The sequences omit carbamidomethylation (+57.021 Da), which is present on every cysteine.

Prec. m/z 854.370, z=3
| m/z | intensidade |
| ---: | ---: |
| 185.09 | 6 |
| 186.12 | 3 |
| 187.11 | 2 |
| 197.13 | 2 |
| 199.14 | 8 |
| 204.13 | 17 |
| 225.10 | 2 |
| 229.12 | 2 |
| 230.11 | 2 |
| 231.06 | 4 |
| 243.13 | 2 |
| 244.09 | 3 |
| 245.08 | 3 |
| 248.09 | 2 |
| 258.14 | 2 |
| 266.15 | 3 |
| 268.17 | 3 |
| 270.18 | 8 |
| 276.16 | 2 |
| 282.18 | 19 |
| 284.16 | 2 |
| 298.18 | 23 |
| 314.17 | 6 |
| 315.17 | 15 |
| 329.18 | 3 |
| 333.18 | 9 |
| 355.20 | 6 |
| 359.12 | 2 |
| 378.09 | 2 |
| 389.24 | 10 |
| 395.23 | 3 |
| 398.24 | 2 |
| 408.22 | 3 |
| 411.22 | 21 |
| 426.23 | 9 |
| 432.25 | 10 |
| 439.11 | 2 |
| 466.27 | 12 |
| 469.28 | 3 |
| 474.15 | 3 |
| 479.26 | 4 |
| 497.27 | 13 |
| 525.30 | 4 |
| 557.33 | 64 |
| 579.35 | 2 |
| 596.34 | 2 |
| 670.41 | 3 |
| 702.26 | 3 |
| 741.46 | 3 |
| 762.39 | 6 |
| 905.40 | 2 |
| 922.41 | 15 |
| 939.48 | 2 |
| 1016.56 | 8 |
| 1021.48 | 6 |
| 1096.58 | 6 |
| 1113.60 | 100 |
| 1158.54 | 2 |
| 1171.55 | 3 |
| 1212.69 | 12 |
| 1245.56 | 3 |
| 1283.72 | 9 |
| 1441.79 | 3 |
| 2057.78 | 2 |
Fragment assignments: 204.13 = y2; 333.18 = y3; 432.25 = y4; 762.39 = y7; 922.41 = y8; 1021.48 = y9; 1158.54 = y10; 1245.56 = y11; 199.14 = b2; 314.17 = b3; 186.12 = y2-18; 187.11 = y2-17; 315.17 = y3-18
Putative IDs: {"VVDDQDEVDDWSHVCGCIVEGK": "probable"}
Calculated monoisotopic mass: 2560.0846 Da
Backbone bonds with an ion: 10 of 21
Protein match: Cell division control protein 73 C-terminal domain-containing protein (LMXM_36_3980, E9ATI0)
Taxon: Leishmania mexicana
Observed mass: 2560.088 Da
Order taken from the database: D4-W11, G16-I18, G21-K22
Probably co-isolated: APVSAAVPPSASGPFVVR (2+, m/z 854.97): 268.17 = b3; 355.20 = b4; 426.23 = b5; 497.27 = b6; 596.34 = b7; 1016.56 = y10; 1113.60 = y11; 1283.72 = y13

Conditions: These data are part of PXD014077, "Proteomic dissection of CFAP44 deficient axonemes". Material from Leishmania mexicana MHOM/GT/2001/U1103 was analysed. The study asks how loss of the axonemal protein CFAP44 changes the protein composition of the Leishmania mexicana flagellar axoneme. Flagellar skeletons were purified from CFAP44 knockout promastigotes and the parental Cas9 T7 line and compared by label-free quantitative proteomics. Digested with trypsin. These are HCD spectra acquired on Q Exactive.